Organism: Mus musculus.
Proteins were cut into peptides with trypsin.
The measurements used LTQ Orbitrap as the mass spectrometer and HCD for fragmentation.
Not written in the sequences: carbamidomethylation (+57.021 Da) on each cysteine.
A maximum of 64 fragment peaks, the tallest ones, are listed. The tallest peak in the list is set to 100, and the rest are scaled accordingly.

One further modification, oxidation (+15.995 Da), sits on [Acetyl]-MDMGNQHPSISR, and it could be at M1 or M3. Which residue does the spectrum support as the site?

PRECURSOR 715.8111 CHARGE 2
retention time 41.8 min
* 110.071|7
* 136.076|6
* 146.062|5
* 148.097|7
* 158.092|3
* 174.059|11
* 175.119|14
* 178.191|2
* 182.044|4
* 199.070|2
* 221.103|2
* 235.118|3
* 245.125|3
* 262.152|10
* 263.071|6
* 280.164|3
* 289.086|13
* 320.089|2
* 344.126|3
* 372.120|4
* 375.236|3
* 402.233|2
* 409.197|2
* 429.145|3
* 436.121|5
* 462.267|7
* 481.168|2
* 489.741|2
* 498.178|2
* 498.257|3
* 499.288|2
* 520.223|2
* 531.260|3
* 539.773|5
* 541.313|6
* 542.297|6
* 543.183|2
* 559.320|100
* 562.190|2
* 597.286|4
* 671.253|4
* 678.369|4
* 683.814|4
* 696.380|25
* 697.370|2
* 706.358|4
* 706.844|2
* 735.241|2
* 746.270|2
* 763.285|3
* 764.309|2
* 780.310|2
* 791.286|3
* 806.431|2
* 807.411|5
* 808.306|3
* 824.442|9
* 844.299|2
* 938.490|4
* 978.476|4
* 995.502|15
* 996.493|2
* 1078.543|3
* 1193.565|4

M3 fits b1 at 174.059 and b2 at 289.086; the alternative, M1, fails to. Answer: M3 ([Acetyl]-MDM[Oxidation]GNQHPSISR).

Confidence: very strong, 99%
Peaks accounted for:
Imm-H: 110.071
a1: 146.062
y1-17: 158.092
b1: 174.059
y1: 175.119
int(HP): 235.118
y2-17: 245.125
y2: 262.152
int(DM[Oxidation]): 263.071
b2: 289.086
int(DM[Oxidation]G): 320.089
b3-64: 372.120
y3: 375.236
b4-64: 429.145
b3: 436.121
y4: 462.267
y9-17^2: 489.741
y9^2: 498.257
y5-18: 541.313
y5-17: 542.297
y5: 559.320
y6-18: 678.369
parent-64^2: 683.814
y6: 696.380
b6: 735.241
y7-18: 806.431
y7-17: 807.411
b7-64: 808.306
y7: 824.442
y8: 938.490
y9-17: 978.476
y9: 995.502
y10-64: 1078.543
y11-64: 1193.565